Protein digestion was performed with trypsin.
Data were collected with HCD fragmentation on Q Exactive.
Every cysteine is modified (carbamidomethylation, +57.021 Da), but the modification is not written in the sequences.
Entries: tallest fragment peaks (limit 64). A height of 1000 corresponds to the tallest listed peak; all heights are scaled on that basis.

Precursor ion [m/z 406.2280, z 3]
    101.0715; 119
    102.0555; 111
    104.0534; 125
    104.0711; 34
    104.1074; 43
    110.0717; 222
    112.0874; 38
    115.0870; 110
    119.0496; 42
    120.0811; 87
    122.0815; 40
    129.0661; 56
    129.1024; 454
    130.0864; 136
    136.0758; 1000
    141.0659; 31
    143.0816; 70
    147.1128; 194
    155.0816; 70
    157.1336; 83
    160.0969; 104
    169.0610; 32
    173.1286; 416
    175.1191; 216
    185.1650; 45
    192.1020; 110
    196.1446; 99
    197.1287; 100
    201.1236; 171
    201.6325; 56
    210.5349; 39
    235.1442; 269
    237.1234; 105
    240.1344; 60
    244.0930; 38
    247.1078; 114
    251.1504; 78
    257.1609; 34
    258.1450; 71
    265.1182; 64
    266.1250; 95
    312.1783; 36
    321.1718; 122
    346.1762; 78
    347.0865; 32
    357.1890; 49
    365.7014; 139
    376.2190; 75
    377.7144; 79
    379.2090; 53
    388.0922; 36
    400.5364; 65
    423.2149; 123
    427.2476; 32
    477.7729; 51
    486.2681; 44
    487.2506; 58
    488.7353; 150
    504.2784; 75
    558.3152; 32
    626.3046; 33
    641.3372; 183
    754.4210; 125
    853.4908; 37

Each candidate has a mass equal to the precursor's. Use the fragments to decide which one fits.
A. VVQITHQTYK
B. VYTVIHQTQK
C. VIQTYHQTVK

(B)
Matching the b and y ions to the spectrum gives 1 for A, 10 for B and 1 for C.

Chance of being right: 99%
Ion assignments:
imm(Y) 136.08
y1-H2O 129.10
int. TV-CO 173.13
a2 235.14
imm(H) 110.07
y1 147.11
y5 641.34
int. TV 201.12
y1-NH3 130.09
y6 754.42
y5(2+) 321.17
imm(Q) 101.07
int. YT-H2O 247.11
int. YT-CO 237.12
int. HQ 266.13
y6(2+) 377.71
int. IH 251.15
b3-H2O 346.18
y4 504.28
y3 376.22
y2-NH3 258.15
int. YT 265.12
y4-NH3 487.25
int. IHQ 379.21
y8(2+) 477.77
y4-H2O 486.27
y7 853.49
y2-H2O 257.16
y7(2+) 427.25